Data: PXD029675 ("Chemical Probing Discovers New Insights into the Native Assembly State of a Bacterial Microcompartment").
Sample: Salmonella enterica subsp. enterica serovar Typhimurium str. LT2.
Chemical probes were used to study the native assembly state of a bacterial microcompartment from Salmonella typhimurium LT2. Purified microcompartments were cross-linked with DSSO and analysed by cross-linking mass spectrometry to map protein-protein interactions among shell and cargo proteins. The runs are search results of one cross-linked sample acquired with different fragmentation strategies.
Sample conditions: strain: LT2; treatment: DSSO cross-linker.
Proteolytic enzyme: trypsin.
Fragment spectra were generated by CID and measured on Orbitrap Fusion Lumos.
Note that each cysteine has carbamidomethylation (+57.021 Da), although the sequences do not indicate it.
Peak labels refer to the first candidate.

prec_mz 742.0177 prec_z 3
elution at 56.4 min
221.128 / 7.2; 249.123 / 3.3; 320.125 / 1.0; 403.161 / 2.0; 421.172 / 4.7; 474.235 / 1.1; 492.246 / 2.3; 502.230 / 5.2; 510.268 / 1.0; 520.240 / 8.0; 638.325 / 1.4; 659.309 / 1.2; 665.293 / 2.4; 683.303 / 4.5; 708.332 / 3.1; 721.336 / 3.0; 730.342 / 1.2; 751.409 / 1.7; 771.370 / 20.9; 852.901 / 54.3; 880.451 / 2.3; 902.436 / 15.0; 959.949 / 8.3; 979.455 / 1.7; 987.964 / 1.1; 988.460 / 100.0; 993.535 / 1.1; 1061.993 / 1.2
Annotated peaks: 221.128 = a2+, 249.123 = b2+, 320.125 = int(FGD), 403.161 = b4-H2O+, 421.172 = b4+, 492.246 = a5+, 502.230 = b5-H2O+, 510.268 = y4+, 520.240 = b5+, 638.325 = y5+, 659.309 = y18+++, 665.293 = b6-H2O+, 683.303 = b6+, 708.332 = y19+++, 751.409 = y6+, 771.370 = y14++, 852.901 = y15++, 880.451 = y7+, 902.436 = y16++, 959.949 = y17++, 979.455 = y18-H2O++, 988.460 = y18++, 993.535 = y8+, 1061.993 = y19++
Sequences that fit:
  TFGDVYGN[-17.0265]EAGHIELQYTAR | moderate, 70%
Neutral mass: 2223.031 Da